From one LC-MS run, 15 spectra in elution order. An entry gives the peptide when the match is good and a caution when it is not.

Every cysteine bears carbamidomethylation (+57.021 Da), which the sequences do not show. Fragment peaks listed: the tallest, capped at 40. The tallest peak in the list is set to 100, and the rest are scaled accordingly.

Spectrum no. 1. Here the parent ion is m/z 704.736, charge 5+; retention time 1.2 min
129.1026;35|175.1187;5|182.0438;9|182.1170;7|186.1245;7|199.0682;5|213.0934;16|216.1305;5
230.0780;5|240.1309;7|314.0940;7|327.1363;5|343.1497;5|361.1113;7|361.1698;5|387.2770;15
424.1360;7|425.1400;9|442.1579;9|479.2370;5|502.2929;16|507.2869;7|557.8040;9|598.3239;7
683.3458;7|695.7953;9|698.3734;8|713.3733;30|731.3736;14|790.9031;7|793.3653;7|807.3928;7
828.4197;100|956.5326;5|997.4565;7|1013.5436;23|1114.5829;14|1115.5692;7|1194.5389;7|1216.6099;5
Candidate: DM(ox)DQKPLGS(ph)PKRENVDSTPDVTGKPNDDLVR (prob. 60%); or DM(ox)DQKPLGSPKRENVDST(ph)PDVTGKPNDDLVR (prob. 20%); or DM(ox)DQKPLGSPKRENVDS(ph)TPDVTGKPNDDLVR (prob. 10%)
Same sequence; the site is what is uncertain.
Peak identities (best match): {"y1": 175.1187, "y3": 387.2770, "y4": 502.2929, "y6": 731.3736, "y7": 828.4197, "y8": 956.5326, "y9": 1013.5436, "y10": 1114.5829, "y10++": 557.8040, "y13++": 713.3733, "b17++": 997.4565, "y11-H2O++": 598.3239, "b4-CH4SO": 442.1579, "b21-H2O++": 1194.5389, "internal GK": 186.1245, "internal ND": 230.0780}

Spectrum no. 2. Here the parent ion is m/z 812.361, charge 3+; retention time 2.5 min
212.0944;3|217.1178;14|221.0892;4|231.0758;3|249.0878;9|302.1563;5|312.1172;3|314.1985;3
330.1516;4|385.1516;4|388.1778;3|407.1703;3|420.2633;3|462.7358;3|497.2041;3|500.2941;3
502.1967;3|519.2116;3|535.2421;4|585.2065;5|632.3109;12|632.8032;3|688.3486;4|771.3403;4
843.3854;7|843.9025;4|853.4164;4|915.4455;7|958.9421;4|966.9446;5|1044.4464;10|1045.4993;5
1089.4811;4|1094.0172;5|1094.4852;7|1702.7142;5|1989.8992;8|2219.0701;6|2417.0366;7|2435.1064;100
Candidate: M(ox)TVGNLTGSQS(ph)PNENYESVRR (prob. 60%); or M(ox)TVGNLTGSQSPNENY(ph)ESVRR (prob. 15%); or M(ox)TVGNLTGS(ph)QSPNENYESVRR (prob. 10%)
Same sequence; the site is what is uncertain.
Peak identities (best match): {"y14": 1702.7142, "y16++": 958.9421, "y18++": 1044.4464, "b2": 249.0878, "b6": 632.3109, "y2-NH3": 314.1985, "y4-NH3": 500.2941, "y17-H3PO4++": 966.9446, "y18-H3PO4": 1989.8992, "b2-H2O": 231.0758, "b3-H2O": 330.1516, "b5-NH3": 502.1967}

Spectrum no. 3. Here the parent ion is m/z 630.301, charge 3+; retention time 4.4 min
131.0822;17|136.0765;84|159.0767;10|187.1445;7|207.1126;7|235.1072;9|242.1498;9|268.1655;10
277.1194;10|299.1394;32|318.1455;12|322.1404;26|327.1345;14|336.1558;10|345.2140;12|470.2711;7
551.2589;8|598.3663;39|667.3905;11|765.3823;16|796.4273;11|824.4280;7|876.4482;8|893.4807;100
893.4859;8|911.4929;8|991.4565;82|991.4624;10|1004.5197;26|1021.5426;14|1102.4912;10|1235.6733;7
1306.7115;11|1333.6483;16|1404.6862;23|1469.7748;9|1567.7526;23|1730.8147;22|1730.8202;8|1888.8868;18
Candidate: SAYYATLQPES(ph)PRPTK (prob. 99%)
Chemical formula: C81H126N21O29P; Calculated mass: 1887.8768 Da; Explained intensity: 62%
Peak identities: {"y3": 345.2140, "y5": 598.3663, "y8": 991.4624, "y11": 1333.6483, "y12": 1404.6862, "y13": 1567.7526, "y14": 1730.8147, "b2": 159.0767, "b3": 322.1404, "y6-H3PO4": 667.3905, "y7-H3PO4": 796.4273, "y8-H3PO4": 893.4859, "y9-H3PO4": 1021.5426, "y9-NH3": 1102.4912, "y9-H2O++": 551.2589, "y11-H3PO4": 1235.6733, "y12-H3PO4": 1306.7115, "y13-H3PO4": 1469.7748, "a2": 131.0822, "precursor": 1888.8868, "internal AY-CO": 207.1126, "internal AY": 235.1072, "internal LQ": 242.1498, "internal YY-CO": 299.1394, "internal YAT-H2O": 318.1455, "internal YY": 327.1345, "internal YAT": 336.1558, "imm. Y": 136.0765}

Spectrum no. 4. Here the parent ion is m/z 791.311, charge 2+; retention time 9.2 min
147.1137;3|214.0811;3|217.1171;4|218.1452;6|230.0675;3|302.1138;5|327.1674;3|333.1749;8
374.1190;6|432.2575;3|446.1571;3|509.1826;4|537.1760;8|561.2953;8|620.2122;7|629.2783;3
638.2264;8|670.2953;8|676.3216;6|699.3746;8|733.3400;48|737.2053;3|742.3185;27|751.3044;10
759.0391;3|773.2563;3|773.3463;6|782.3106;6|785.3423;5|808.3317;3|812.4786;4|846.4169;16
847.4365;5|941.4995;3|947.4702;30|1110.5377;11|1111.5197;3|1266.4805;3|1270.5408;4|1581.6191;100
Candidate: SGS(ph)CYTLGDEVDAK (prob. 85%); or S(ph)GSCYTLGDEVDAK (prob. 10%)
Same sequence; the site is what is uncertain.
Chemical formula: C61H97N16O29PS; Calculated mass: 1580.6066 Da; Explained intensity: 79%
Peak identities (best match): {"y1": 147.1137, "y3": 333.1749, "y5": 561.2953, "y6": 676.3216, "y7": 733.3400, "y8": 846.4169, "y9": 947.4702, "y10": 1110.5377, "y11": 1270.5408, "y12-H3PO4++": 670.2953, "b3-H3PO4": 214.0811, "b4-H3PO4": 374.1190, "b5-H3PO4": 537.1760, "b6-H3PO4": 638.2264, "b7-H3PO4": 751.3044, "b8-H3PO4": 808.3317, "b12-H3PO4": 1266.4805, "precursor-H3PO4++": 742.3185, "precursor-H2O++": 782.3106, "precursor": 1581.6191}

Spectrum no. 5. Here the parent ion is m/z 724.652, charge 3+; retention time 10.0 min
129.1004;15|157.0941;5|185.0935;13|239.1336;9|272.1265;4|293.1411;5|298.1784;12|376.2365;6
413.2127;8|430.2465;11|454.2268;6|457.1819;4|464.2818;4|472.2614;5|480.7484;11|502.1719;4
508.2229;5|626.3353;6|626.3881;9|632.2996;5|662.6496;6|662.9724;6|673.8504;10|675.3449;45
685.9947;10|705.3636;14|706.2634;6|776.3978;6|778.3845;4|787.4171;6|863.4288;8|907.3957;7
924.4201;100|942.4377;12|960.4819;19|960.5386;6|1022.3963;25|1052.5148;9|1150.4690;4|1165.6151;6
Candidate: IATEGPCSTS(ph)QPSAFQPSAR (prob. 35%); or IAT(ph)EGPCSTSQPSAFQPSAR (prob. 25%); or IATEGPCS(ph)TSQPSAFQPSAR (prob. 20%); or IATEGPCST(ph)SQPSAFQPSAR (prob. 10%)
Same sequence; the site is what is uncertain.
Peak identities (best match): {"y6": 705.3636, "y7": 776.3978, "y8": 863.4288, "y9": 960.4819, "y9++": 480.7484, "y4-NH3": 413.2127, "b5-H2O": 454.2268}

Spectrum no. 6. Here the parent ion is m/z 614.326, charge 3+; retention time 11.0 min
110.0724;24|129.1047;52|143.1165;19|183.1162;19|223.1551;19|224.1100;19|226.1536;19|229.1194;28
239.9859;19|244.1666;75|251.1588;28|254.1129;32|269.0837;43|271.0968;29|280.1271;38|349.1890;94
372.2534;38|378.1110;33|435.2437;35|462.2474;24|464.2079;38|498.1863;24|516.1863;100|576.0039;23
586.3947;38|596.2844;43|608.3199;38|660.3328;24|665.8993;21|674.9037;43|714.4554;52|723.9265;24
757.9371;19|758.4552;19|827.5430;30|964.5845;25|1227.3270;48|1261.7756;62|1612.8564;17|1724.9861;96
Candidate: EVS(ph)PSPSLHIQTIKPK (prob. 75%); or EVSPS(ph)PSLHIQTIKPK (prob. 25%)
Same sequence; the site is what is uncertain.
Peak identities (best match): {"y2": 244.1666, "y5": 586.3947, "y6": 714.4554, "y7": 827.5430, "y11": 1261.7756, "y12++": 674.9037, "y14": 1612.8564, "b2": 229.1194, "y12-H2O++": 665.8993, "y14-H3PO4++": 757.9371, "b3-H2O": 378.1110, "precursor-H2O+++": 608.3199, "imm. H": 110.0724}

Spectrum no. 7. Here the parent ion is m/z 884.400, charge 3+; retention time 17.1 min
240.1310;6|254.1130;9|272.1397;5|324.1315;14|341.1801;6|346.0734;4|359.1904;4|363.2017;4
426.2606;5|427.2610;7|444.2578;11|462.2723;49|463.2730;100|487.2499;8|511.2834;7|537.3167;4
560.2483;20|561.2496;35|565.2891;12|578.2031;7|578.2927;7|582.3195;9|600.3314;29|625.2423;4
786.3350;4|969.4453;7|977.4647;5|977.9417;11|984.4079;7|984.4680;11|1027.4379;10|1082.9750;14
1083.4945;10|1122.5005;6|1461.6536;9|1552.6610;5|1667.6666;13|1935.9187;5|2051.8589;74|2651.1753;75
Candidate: ASVTQIPSSLPTSGSSS(ph)PNSGHETSR (prob. 20%); or ASVTQIPSSLPTSGSSSPNS(ph)GHETSR (prob. 15%); or ASVTQIPSSLPTSGSS(ph)SPNSGHETSR (prob. 5%); or ASVTQIPSSLPTSGSSSPNSGHETS(ph)R (prob. 5%)
Same sequence; the site is what is uncertain.
Peak identities (best match): {"y3": 363.2017, "y16": 1667.6666, "y20": 2051.8589, "y21++": 1082.9750, "b4": 359.1904, "b5": 487.2499, "b6": 600.3314, "b3-H2O": 240.1310, "b4-H2O": 341.1801, "b6-H2O": 582.3195, "precursor": 2651.1753, "internal GHE": 324.1315}

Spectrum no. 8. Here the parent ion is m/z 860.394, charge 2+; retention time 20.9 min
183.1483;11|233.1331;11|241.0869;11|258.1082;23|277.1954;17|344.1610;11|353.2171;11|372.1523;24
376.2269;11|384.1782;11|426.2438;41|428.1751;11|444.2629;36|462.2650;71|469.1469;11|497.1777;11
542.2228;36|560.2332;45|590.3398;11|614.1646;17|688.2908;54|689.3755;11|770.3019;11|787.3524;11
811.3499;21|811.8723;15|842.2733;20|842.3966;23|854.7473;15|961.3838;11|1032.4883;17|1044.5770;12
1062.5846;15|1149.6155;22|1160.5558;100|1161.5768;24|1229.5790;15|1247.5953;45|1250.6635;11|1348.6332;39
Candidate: GGQETSPYLVSSSS(ph)LK (prob. 35%); or GGQETSPYLVSSS(ph)SLK (prob. 25%); or GGQETSPYLVSS(ph)SSLK (prob. 20%); or GGQETSPYLVS(ph)SSSLK (prob. 5%)
Same sequence; the site is what is uncertain.
Peak identities (best match): {"y6": 688.2908, "y7": 787.3524, "y10": 1160.5558, "y11": 1247.5953, "y12": 1348.6332, "b4": 372.1523, "b6": 560.2332, "b10": 1032.4883, "y7-H3PO4": 689.3755, "y10-H3PO4": 1062.5846, "y11-H3PO4": 1149.6155, "y11-H2O": 1229.5790, "y12-H3PO4": 1250.6635, "b6-H2O": 542.2228, "internal QE": 258.1082}

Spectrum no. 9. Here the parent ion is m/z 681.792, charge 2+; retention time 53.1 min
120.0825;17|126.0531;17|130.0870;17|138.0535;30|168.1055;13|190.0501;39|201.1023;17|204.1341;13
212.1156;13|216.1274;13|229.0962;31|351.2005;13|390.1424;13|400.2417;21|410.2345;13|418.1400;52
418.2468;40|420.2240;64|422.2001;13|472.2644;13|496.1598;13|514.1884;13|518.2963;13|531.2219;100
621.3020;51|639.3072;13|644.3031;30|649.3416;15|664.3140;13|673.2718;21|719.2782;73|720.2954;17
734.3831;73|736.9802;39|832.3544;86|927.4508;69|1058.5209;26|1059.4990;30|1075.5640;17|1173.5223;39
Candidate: (ac)-M(ox)NNLLSNS(ph)FGK (prob. 98%)
Chemical formula: C54H88N15O22PS; Calculated mass: 1361.5687 Da; Explained intensity: 63%
Peak identities: {"y2": 204.1341, "y3": 351.2005, "y6": 719.2782, "y7": 832.3544, "y9": 1059.4990, "y10": 1173.5223, "b1": 190.0501, "b3": 418.1400, "b4": 531.2219, "b5": 644.3031, "y1-NH3": 130.0870, "y4-H3PO4": 420.2240, "y6-H3PO4": 621.3020, "y7-H3PO4": 734.3831, "y10-H3PO4": 1075.5640, "b4-NH3": 514.1884, "a3": 390.1424, "precursor-NH3++": 673.2718, "imm. F": 120.0825}

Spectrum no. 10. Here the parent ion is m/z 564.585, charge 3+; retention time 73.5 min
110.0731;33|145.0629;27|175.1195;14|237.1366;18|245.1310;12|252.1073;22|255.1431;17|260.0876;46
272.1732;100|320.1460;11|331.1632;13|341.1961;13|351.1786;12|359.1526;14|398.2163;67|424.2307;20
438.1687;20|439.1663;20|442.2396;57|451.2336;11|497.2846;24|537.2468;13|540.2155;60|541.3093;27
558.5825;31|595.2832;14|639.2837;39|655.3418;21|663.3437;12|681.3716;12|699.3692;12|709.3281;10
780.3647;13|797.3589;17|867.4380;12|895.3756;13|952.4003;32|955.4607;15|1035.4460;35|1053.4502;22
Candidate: SGDVVHNADGTVTS(ph)PR (prob. 99%)
Chemical formula: C65H107N22O29P; Calculated mass: 1690.7312 Da; Explained intensity: 76%
Peak identities: {"y1": 175.1195, "y2": 272.1732, "y3": 439.1663, "y4": 540.2155, "y5": 639.2837, "y5++": 320.1460, "y7": 797.3589, "b2": 145.0629, "b3": 260.0876, "b4": 359.1526, "b6": 595.2832, "b7": 709.3281, "b8": 780.3647, "b9": 895.3756, "b10": 952.4003, "b11": 1053.4502, "y2-NH3": 255.1431, "y3-H3PO4": 341.1961, "y4-H3PO4": 442.2396, "y5-H3PO4": 541.3093, "y7-H3PO4": 699.3692, "b11-H2O": 1035.4460, "a4": 331.1632, "precursor-H2O+++": 558.5825, "internal VH": 237.1366, "internal HN": 252.1073, "internal VHN": 351.1786, "imm. H": 110.0731}

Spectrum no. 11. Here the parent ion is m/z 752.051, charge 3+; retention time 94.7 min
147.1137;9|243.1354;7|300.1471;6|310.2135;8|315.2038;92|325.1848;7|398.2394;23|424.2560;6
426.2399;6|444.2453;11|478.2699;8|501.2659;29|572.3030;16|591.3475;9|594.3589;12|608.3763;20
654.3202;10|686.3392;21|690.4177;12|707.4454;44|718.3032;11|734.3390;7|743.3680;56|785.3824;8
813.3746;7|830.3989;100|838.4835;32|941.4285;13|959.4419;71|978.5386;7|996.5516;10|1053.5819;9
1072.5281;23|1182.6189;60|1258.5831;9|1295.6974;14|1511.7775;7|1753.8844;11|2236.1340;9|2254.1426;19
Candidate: LGINPIVMSAGELESGNAGEPAK (prob. 99%)
Chemical formula: C96H160N26O34S; Calculated mass: 2253.1311 Da; Explained intensity: 89%
Peak identities: {"y1": 147.1137, "y3": 315.2038, "y4": 444.2453, "y5": 501.2659, "y6": 572.3030, "y8": 743.3680, "y9": 830.3989, "y10": 959.4419, "y11": 1072.5281, "y13": 1258.5831, "b4": 398.2394, "b6": 608.3763, "b7": 707.4454, "b8": 838.4835, "b10": 996.5516, "b11": 1053.5819, "b12": 1182.6189, "b13": 1295.6974, "b15": 1511.7775, "b18": 1753.8844, "y9-NH3": 813.3746, "y10-H2O": 941.4285, "b5-NH3": 478.2699, "b6-NH3": 591.3475, "b7-NH3": 690.4177, "b10-H2O": 978.5386, "precursor": 2254.1426, "internal EL": 243.1354, "internal PIV": 310.2135, "internal INP": 325.1848, "internal NPIV": 424.2560}

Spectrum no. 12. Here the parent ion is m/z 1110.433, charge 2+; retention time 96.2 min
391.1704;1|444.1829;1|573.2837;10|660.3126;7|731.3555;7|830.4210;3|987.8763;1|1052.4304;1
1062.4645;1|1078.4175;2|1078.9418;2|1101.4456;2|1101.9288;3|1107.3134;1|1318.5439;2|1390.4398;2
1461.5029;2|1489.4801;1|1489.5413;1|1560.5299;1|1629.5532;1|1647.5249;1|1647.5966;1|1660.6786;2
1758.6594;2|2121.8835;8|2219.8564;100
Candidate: M(ox)VGSAGS(ph)ESDDEEVASPEAEK (prob. 55%); or M(ox)VGSAGSES(ph)DDEEVASPEAEK (prob. 35%)
Same sequence; the site is what is uncertain.
Peak identities (best match): {"y5": 573.2837, "y6": 660.3126, "y7": 731.3555, "y8": 830.4210, "y12": 1318.5439, "y16": 1758.6594, "b4": 391.1704, "b13": 1390.4398, "b14": 1489.4801, "b15": 1560.5299, "b16": 1647.5966, "y16-H3PO4": 1660.6786, "b5-H2O": 444.1829, "b16-H2O": 1629.5532, "a14": 1461.5029, "precursor-H2O++": 1101.4456, "precursor-NH3++": 1101.9288}

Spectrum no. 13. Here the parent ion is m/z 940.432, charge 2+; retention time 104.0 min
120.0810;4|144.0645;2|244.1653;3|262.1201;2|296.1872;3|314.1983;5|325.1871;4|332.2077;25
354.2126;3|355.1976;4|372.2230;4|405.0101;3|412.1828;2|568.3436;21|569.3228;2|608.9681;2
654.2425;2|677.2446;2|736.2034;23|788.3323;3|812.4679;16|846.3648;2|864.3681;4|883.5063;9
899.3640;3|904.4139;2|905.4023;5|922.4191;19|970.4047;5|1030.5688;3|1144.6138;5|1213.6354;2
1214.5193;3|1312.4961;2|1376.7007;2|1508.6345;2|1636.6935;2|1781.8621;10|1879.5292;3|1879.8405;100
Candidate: SGFNYS(ph)GGFAPFPVQPK (prob. 85%)
Chemical formula: C86H119N20O26P; Calculated mass: 1878.8342 Da; Explained intensity: 62%
Peak identities: {"y2": 244.1653, "y3": 372.2230, "y5": 568.3436, "y7": 812.4679, "y8": 883.5063, "y9": 1030.5688, "y11": 1144.6138, "b12": 1312.4961, "b14": 1508.6345, "b15": 1636.6935, "y3-H2O": 354.2126, "y3-NH3": 355.1976, "y12-H3PO4": 1213.6354, "y13-H3PO4": 1376.7007, "b9-H3PO4": 899.3640, "b10-H3PO4": 970.4047, "b12-H3PO4": 1214.5193, "precursor": 1879.8405, "internal GGF": 262.1201, "internal PVQ": 325.1871, "imm. F": 120.0810}

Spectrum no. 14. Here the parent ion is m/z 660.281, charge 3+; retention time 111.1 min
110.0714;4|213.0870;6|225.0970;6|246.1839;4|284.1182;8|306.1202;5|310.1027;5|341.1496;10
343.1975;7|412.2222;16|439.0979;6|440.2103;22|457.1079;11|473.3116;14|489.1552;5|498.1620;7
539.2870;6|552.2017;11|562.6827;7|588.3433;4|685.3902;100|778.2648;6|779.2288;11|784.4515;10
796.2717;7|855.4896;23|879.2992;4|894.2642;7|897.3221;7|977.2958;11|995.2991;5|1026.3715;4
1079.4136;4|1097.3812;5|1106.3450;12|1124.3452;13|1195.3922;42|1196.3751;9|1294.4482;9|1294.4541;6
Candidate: HSES(ph)EEDTEAVPDAGVVK (prob. 85%); or HS(ph)ESEEDTEAVPDAGVVK (prob. 10%)
Same sequence; the site is what is uncertain.
Chemical formula: C78H124N21O37P; Calculated mass: 1977.8205 Da; Explained intensity: 78%
Peak identities (best match): {"y2": 246.1839, "y5": 473.3116, "y6": 588.3433, "y7": 685.3902, "y7++": 343.1975, "y8": 784.4515, "y9": 855.4896, "b2": 225.0970, "b6": 779.2288, "b7": 894.2642, "b8": 995.2991, "b8++": 498.1620, "b9": 1124.3452, "b9++": 562.6827, "b10": 1195.3922, "b11": 1294.4482, "b5-H3PO4": 552.2017, "b7-H3PO4": 796.2717, "b8-H3PO4": 897.3221, "b8-H2O": 977.2958, "b8-H2O++": 489.1552, "b9-H3PO4": 1026.3715, "b9-H2O": 1106.3450, "b10-H3PO4": 1097.3812, "internal PD": 213.0870, "internal PDAG": 341.1496, "internal PDAGVV": 539.2870, "imm. H": 110.0714}

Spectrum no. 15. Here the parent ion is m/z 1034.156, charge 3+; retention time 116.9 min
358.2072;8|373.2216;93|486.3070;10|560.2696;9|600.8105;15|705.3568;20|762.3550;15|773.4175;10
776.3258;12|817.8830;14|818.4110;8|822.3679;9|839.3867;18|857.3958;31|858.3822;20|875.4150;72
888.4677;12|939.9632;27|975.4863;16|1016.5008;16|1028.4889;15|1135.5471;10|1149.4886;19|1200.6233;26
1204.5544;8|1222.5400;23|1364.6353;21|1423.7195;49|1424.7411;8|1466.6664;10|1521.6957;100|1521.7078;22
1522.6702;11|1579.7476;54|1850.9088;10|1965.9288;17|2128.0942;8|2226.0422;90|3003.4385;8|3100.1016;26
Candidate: TTNAATTDVPYSPFLPGS(ph)PGASDSSLIPTR (prob. 90%)
Chemical formula: C132H207N34O50P; Calculated mass: 3099.4438 Da; Explained intensity: 75%
Peak identities: {"y3": 373.2216, "y4": 486.3070, "y8": 888.4677, "y12": 1200.6233, "y12++": 600.8105, "y15": 1521.6957, "y16++": 817.8830, "y18++": 939.9632, "y19": 1965.9288, "y21": 2226.0422, "b6": 560.2696, "b9": 875.4150, "b11": 1135.5471, "b12": 1222.5400, "b14": 1466.6664, "b15": 1579.7476, "y15-H3PO4": 1423.7195, "y21-H3PO4": 2128.0942, "b9-H2O": 857.3958, "b9-NH3": 858.3822, "b12-H2O": 1204.5544, "precursor-NH3+++": 1028.4889, "internal PYSPFL": 705.3568}

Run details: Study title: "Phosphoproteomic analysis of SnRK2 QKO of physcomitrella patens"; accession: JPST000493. Conditions of this sample: organism: Physcomitrella patens. Digestion protease: trypsin. The spectra were recorded on TripleTOF 5600.